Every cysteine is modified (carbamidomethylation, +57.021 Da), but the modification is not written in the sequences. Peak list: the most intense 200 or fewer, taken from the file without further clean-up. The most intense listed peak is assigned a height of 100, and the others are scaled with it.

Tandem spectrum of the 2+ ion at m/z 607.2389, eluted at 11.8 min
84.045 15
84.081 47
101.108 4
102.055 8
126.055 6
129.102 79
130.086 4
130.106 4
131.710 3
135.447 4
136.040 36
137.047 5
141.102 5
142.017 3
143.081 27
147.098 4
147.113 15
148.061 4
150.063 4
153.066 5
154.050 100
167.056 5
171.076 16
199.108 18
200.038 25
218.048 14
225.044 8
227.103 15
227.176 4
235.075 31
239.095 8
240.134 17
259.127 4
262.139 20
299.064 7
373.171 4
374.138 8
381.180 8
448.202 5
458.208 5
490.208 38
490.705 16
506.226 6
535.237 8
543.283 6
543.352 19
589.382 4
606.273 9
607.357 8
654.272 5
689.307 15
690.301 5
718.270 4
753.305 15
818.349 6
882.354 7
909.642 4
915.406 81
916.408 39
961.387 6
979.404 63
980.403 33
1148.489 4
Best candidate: SM(+15.99)PEM(+15.99)ASGEDK
Confidence: secure, 99%
PTMs: oxidation on M2 and oxidation on M5 | Calculated monoisotopic mass: 1212.4639 Da | Explained intensity: 59% | Cleavages seen: 7 of 10 | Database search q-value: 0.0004 | Precursor neutral mass: 1212.463 Da | Order not shown by the fragments: S1-M2, M5-A6, G8-E9
Annotated peaks: 147.113 (y1) | 262.139 (y2) | 448.202 (y4) | 535.237 (y5) | 753.305 (y7) | 882.354 (y8) | 979.404 (y9) | 490.208 (y9^2+) | 235.075 (b2) | 129.102 (y1-18) | 130.086 (y1-17) | 373.171 (y3-18) | 689.307 (y7-64) | 818.349 (y8-64) | 915.406 (y9-64) | 961.387 (y9-18) | 458.208 (y9-64^2+) | 171.076 (b2-64) | 374.138 (internal M(+15.99)PE) | 84.045 (immonium E-18) | 84.081 (immonium K-17) | 101.108 (immonium K) | 102.055 (immonium E) | 130.106 (y1-18 isotope) | 490.705 (y9^2+ isotope) | 916.408 (y9-64 isotope) | 980.403 (y9 isotope)

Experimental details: Sampled organism(s): Mytilus edulis. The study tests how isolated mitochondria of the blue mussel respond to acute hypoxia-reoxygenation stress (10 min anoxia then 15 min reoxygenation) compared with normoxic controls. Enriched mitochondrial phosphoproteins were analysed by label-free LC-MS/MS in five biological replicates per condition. Recorded for this sample: material: digestive gland mitochondria; extract: phosphoprotein enrichment; treatment: normoxic control. The peptides result from digestion with trypsin. Instrument: Q Exactive.